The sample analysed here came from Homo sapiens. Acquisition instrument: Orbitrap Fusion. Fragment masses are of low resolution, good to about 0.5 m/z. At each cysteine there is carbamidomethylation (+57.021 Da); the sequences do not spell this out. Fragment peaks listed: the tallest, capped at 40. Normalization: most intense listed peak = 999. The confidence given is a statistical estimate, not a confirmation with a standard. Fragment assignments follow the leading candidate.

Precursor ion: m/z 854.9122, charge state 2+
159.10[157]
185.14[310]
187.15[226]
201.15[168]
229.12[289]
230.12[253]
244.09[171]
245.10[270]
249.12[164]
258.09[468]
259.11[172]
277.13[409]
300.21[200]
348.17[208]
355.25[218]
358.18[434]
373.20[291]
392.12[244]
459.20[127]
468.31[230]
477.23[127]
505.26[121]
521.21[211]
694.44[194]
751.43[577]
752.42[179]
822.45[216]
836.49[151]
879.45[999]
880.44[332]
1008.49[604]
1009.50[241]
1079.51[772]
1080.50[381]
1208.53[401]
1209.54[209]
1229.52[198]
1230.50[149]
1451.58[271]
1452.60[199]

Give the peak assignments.
185.14 = y1 +R[+10.0083], 355.25 = y3 +GL, 468.31 = y4 +L, 694.44 = y6 +PE, 751.43 = y7 +G, 822.45 = y8 +A, 879.45 = y9 +G, 1008.49 = y10 +E, 505.26 = y10^2+, 1079.51 = y11 +A, 1208.53 = y12 +E, 1451.58 = y14 +DQ, 258.09 = b2 +AW, 373.20 = b3 +D, 159.10 = imm(W), 752.42 = y7 M+1, 880.44 = y9 M+1, 1009.50 = y10 M+1, 1080.50 = y11 M+1, 1209.54 = y12 M+1, 1452.60 = y14 M+1

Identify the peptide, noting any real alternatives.
AWDQEAEGAGPELGLR[+10.0083]
Estimated confidence: 99%

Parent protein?
Aldehyde dehydrogenase family 16 member A1 (ALDH16A1, Q8IZ83), residues 774 to 789.